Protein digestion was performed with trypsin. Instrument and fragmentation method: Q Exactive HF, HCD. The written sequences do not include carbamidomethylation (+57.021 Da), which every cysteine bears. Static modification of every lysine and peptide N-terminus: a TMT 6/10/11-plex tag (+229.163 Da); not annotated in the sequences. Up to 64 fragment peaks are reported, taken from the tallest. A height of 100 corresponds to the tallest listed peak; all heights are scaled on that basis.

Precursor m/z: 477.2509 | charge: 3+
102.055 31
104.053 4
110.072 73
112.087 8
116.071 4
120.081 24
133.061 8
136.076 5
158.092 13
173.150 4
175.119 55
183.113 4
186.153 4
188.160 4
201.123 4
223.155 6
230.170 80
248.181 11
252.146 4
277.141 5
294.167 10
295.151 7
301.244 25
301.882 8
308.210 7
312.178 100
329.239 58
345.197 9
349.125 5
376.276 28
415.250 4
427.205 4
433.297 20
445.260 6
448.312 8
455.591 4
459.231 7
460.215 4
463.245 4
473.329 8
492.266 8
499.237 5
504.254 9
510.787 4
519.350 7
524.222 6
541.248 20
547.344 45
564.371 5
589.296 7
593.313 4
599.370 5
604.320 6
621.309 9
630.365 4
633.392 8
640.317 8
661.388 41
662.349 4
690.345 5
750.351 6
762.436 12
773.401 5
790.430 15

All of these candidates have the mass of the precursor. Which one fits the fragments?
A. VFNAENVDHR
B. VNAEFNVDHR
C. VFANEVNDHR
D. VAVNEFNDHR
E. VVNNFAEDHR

Candidate C, VFANEVNDHR.

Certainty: confident
Peak identities: 102.055 E immonium; 110.072 H immonium; 112.087 R-NH3 immonium; 120.081 F immonium; 158.092 y(1)-NH3; 175.119 y(1); 230.170 cleaved tag; 294.167 y(2)-H2O; 295.151 y(2)-NH3; 301.244 a(1); 312.178 y(2); 329.239 b(1); 427.205 y(3); 448.312 a(2); 519.350 a(3); 524.222 y(4)-NH3; 541.248 y(4); 547.344 b(3); 633.392 a(4); 640.317 y(5); 661.388 b(4); 762.436 a(5); 773.401 b(5)-NH3; 790.430 b(5)